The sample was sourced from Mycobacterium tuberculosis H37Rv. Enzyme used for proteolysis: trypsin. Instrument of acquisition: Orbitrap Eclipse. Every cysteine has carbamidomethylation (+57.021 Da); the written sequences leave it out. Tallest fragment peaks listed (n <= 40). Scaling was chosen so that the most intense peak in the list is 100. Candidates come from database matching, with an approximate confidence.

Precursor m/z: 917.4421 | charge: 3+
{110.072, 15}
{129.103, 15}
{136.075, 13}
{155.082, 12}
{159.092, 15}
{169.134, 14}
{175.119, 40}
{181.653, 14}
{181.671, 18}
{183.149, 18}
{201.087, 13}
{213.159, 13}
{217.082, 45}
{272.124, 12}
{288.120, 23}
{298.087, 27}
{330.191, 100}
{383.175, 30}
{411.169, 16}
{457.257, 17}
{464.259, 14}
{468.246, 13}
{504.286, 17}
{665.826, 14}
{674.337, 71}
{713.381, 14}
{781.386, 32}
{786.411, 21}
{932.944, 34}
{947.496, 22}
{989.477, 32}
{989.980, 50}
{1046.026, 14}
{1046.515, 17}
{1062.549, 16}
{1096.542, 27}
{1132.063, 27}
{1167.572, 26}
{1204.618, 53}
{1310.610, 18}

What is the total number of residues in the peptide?
Peptide length = 25 residues.

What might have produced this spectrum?
1. TDAEAATLITSDVDERDQPFITGER	very high, 99%

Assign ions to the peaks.
y11++ = 674.34 | y17++ 13C = 989.98 | b2 = 217.08 | y1 = 175.12 | y16++ = 932.94 | y13++ = 781.39 | y17++ = 989.48 | y20++ = 1132.06 | y19++ = 1096.54 | y21++ = 1167.57 | b3 = 288.12 | y8 = 947.50 | y11-NH3++ = 665.83 | y18++ = 1046.03 | int. AE = 201.09 | int. AEA = 272.12

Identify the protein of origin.
Isocitrate lyase (icl, P9WKK7), residues 229 to 253.

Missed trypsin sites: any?
1 in total, after R16.